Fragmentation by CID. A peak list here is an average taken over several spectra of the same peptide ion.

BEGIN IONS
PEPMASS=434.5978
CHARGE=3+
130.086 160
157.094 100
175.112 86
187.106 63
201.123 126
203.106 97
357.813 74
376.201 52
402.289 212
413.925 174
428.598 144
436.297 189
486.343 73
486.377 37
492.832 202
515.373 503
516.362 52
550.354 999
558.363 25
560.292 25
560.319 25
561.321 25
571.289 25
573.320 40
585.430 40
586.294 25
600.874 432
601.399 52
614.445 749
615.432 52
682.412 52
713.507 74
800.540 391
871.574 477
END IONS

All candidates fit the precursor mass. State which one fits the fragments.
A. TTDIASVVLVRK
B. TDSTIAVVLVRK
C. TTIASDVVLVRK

Answer: A

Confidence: 99%
Annotation:
| m/z | ion |
|---|---|
| 550.354 | y10^2 |
| 614.445 | y5 |
| 515.373 | y4 |
| 871.574 | y8 |
| 600.874 | y11^2 |
| 800.540 | y7 |
| 402.289 | y3 |
| 492.832 | y9^2 |
| 436.297 | y8^2 |
| 130.086 | y1-17 |
| 428.598 | precursor-18^3 |
| 203.106 | b2 |
| 175.112 | a2 |
| 713.507 | y6 |
| 571.289 | b6-18 |